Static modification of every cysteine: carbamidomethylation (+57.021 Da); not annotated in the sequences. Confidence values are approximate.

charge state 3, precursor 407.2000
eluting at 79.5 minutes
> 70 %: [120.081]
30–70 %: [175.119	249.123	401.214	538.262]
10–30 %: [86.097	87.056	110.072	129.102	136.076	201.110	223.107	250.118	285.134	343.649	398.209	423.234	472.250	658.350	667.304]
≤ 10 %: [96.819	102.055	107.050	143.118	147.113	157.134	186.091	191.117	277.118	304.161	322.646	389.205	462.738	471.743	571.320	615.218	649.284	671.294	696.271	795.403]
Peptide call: NYFHSVAPQ[Deamidated]R
Match confidence: 99%
PTMs: deamidation on Q9
Error: -0.0 ppm
Explained intensity: 59%
Observed mass: 1218.578 Da
Order not fixed by the main ion series: N1-Y2
Explained peaks: 175.119 is y(1); 304.161 is y(2); 401.214 is y(3); 201.110 is y(3)++; 472.250 is y(4); 571.320 is y(5); 658.350 is y(6); 795.403 is y(7); 398.209 is y(7)++; 471.743 is y(8)++; 389.205 is y(7)-H2O++; 462.738 is y(8)-H2O++; 87.056 is a(1); 250.118 is a(2); 285.134 is internal-FH; 110.072 is immonium H; 120.081 is immonium F; 136.076 is immonium Y

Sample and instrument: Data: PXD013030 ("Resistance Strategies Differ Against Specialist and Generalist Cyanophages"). Sample details: organism: Synechococcus; treatment: uninfected. enzyme=trypsin. MS instrument: Q Exactive | fragmentation: HCD.